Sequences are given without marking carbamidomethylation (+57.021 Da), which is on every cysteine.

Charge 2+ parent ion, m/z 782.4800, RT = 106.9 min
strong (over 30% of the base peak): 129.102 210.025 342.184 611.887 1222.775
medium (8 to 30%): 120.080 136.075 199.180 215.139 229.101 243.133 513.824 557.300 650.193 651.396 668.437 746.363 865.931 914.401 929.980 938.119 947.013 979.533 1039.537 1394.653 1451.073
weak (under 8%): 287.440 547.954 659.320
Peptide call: MPIPVIHAFGILKK (confidence 90%)
PTMs: none
Elemental formula: C76H126N18O15S
Mass error: +5.3 ppm
Backbone bonds with an ion: 4 of 13
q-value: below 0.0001
Protein: Probable fumarate hydratase, mitochondrial (fum-1, O17214)
Position in protein: 79-92
Measured neutral mass: 1562.945 Da
Order not fixed by the main ion series: M1-P2, P4-V5, H7-K14
Marked peaks:
| m/z | ion |
|---|---|
| 120.080 | imm. F |
| 129.102 | y1-H2O |
| 229.101 | b2 |
| 342.184 | b3 |
| 513.824 | y9^2+ |
| 611.887 | y11^2+ |
| 651.396 | b6 |
| 668.437 | y12^2+ |
| 1222.775 | y11 |

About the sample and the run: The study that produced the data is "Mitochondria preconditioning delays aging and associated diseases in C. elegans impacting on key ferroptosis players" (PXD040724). Taxon: Caenorhabditis elegans. Protease used: trypsin. Measurements were performed with Q Exactive as the instrument.